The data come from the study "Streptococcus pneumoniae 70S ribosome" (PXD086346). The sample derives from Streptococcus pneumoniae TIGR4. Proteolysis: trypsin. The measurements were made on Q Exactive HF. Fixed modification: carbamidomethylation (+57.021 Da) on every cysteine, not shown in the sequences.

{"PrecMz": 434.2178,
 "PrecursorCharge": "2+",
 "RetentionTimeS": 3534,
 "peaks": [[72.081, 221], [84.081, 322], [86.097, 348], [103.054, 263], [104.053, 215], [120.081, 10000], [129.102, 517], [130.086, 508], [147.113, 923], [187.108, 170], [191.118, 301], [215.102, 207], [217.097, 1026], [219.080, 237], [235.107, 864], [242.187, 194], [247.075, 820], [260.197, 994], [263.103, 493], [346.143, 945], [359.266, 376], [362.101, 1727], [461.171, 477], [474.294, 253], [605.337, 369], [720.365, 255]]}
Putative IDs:
1. FDMDVIK, probability 99%
Modified residues: none; Molecular formula: C39H62N8O12S; Precursor error: +0.3 ppm; Bonds covered: 6 of 6; Source protein: PTS system sucrose-specific EIIBCA component (SP_1884, A0A0H2URK8); Protein positions: 607-613; Organism: Streptococcus pneumoniae; Neutral mass: 866.421 Da; Residues the ladder does not order: none
Peak identities: 147.113 (y1) | 260.197 (y2) | 359.266 (y3) | 474.294 (y4) | 605.337 (y5) | 720.365 (y6) | 263.103 (b2) | 129.102 (y1-H2O) | 130.086 (y1-NH3) | 242.187 (y2-H2O) | 235.107 (a2) | 187.108 (DV-CO internal) | 215.102 (DV internal) | 219.080 (DM-CO internal) | 247.075 (DM internal) | 346.143 (MDV internal) | 362.101 (DMD internal) | 461.171 (DMDV internal) | 72.081 (immonium V) | 84.081 (immonium K-NH3) | 86.097 (immonium L/I) | 104.053 (immonium M) | 120.081 (immonium F)